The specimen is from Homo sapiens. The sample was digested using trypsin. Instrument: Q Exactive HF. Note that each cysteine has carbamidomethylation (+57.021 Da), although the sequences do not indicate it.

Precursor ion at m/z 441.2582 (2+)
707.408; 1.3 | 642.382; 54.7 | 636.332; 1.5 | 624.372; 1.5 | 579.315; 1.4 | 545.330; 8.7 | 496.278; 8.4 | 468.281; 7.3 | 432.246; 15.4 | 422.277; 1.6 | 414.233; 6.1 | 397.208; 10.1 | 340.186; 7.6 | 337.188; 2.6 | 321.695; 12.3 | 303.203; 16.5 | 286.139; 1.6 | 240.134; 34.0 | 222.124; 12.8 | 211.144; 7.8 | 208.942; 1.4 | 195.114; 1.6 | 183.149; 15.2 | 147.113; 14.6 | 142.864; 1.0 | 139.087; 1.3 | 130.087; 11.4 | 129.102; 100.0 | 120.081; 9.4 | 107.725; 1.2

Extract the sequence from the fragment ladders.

Taking the precursor at m/z 441.2582 with its charge of 2+, we get a neutral mass of 880.502 Da.

y-ion series, C-terminus onward, starting at 19.018 (water plus a proton):
y1 147.113: +128.095 = K
y ion 303.203: +156.090 = possibly R, or G + V
y ion 432.246: +129.043 = E
y ion 545.330: +113.084 = L/I
y ion 642.382: +97.052 = P
From the final y ion to the full peptide (MH+): 239.13 = an unassigned stretch

Reading from the N-terminal end, the b series starts at a proton (1.007):
b ion 240.134: +239.127 = an unassigned stretch
b ion 337.188: +97.054 = P
b ion 579.315: +242.127 = possibly E + L/I, or K + N
b ion 636.332: +57.017 = G
Last b ion to MH+ minus water: 227.17 = possibly K + V

The complement of y 147.113 lies 99.07 from b 636.332: V

Putting the steps together: [239.127]PLEGVK. This is not a full sequence. I and L are not distinguished.

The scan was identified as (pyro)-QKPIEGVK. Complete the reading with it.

(pyro)-QK weighs 239.127, for the gap of 239.127.
Whole peptide: calculated 880.502 Da, measured 880.502.

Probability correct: 99%
Marked peaks: 129.102 y1-H2O | 130.087 y1-NH3 | 147.113 y1 | 183.149 int. PI-CO | 211.144 int. PI | 222.124 b2-H2O | 240.134 b2 | 286.139 int. EGV | 303.203 y3 | 321.695 y6^2+ | 337.188 b3 | 340.186 int. PIE | 397.208 int. PIEG | 414.233 y4-H2O | 432.246 y4 | 468.281 int. KPIE | 496.278 int. PIEGV | 545.330 y5 | 579.315 b5 | 624.372 y6-H2O | 636.332 b6 | 642.382 y6